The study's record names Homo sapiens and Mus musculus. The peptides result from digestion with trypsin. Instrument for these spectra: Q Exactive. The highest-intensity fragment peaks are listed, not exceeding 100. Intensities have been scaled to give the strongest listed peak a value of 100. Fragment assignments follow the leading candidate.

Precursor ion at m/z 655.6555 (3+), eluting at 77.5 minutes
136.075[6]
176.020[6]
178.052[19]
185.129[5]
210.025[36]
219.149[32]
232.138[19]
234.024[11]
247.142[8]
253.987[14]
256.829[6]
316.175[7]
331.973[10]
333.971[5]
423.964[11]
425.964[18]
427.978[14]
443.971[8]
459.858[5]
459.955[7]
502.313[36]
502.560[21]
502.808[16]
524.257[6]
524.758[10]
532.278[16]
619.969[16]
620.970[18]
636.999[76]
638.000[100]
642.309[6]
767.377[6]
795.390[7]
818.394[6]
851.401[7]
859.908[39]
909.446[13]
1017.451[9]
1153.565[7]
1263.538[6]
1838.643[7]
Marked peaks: 219.15: a2 | 232.14: y2 | 247.14: b2 | 316.18: y6^2 | 532.28: y5 | 795.39: y15^2 | 851.40: y16-17^2 | 859.91: y16^2 | 909.45: y17^2 | 1263.54: b11
Peptide call: FVEGAREVEMDAVGKDGR
Match confidence: 0.90
Next best: none close
Modifications: none
Share of listed intensity explained: 23%
Backbone bonds with an ion: 7 of 17
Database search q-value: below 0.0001
From protein: Carbamoyl-phosphate synthase [ammonia], mitochondrial (CPS1, P31327)
Order not fixed by the main ion series: G4-D11, G14-D16, G17-R18